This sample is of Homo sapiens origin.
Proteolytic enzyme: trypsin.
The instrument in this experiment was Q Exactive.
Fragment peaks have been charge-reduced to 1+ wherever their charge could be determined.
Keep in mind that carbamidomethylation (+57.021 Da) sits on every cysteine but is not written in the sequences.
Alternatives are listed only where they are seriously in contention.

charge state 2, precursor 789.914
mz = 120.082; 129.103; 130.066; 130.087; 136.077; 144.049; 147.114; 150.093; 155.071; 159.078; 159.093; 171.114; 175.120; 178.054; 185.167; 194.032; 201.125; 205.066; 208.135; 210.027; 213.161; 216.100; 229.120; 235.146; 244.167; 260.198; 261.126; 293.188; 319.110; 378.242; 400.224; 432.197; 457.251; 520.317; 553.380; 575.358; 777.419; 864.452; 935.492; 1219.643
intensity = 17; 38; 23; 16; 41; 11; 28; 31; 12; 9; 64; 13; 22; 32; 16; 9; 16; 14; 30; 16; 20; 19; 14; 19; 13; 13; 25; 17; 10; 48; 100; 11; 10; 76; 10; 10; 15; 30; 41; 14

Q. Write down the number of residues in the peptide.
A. 15 residues in total.

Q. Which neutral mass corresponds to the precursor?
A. Result 1577.813 Da; calc: (m/z − 1.00728) × 2.

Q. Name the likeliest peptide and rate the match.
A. VLM(ox)GNIASGAEPYIK (prob. 99%)

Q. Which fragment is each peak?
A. 129.103 is y1-H2O | 130.087 is y1-NH3 | 136.077 is imm. Y | 147.114 is y1 | 185.167 is a2 | 213.161 is b2 | 216.100 is int ASG | 260.198 is y2 | 319.110 is int M(ox)GN | 432.197 is int LM(ox)GN | 520.317 is y4 | 777.419 is y7 | 864.452 is y8 | 935.492 is y9 | 1219.643 is y12